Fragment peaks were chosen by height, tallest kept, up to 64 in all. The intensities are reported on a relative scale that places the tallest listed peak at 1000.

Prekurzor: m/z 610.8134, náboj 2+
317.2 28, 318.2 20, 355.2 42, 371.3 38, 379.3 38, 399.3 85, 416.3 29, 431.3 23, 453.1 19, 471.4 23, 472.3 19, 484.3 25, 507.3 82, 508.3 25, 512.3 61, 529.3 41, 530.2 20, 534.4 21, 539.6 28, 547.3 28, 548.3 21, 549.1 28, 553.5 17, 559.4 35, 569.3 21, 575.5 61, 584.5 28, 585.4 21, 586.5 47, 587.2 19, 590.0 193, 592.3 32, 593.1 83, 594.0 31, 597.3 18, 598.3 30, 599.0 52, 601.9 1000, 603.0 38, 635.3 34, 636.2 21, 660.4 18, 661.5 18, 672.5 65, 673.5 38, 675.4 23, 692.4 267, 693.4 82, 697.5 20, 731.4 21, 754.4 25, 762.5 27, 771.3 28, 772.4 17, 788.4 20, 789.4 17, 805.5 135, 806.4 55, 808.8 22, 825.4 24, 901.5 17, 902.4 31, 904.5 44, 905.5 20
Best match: QGMVLGQGAFGR
Confidence in the match: near certain, 99%
Modified residues: none; Formula: C52H85N17O15S; Precursor error: -0.8 ppm; Matched intensity: 60%; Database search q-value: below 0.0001; Residues whose order the peaks leave open: Q1-M3, F10-R12
Ion assignments: b3 at 317.2 | y3 at 379.3 | b4-NH3 at 399.3 | b4 at 416.3 | y5 at 507.3 | y5+i at 508.3 | b5-NH3 at 512.3 | b5 at 529.3 | b6-NH3 at 569.3 | parent-H2O(2+) at 601.9 | y6 at 635.3 | y7 at 692.4 | y7+i at 693.4 | b8-NH3 at 754.4 | b8 at 771.3 | b8+i at 772.4 | y8 at 805.5 | y8+i at 806.4 | b9-NH3 at 825.4 | y9 at 904.5 | y9+i at 905.5

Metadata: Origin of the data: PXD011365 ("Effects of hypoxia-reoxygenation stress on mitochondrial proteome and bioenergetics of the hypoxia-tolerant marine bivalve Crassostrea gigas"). This one is from Magallana gigas. Sample details: material: gill mitochondria; extract: phosphoprotein-enriched mitochondrial proteins. Protease used: trypsin. MS2 resolution: low (0.5 m/z tolerance).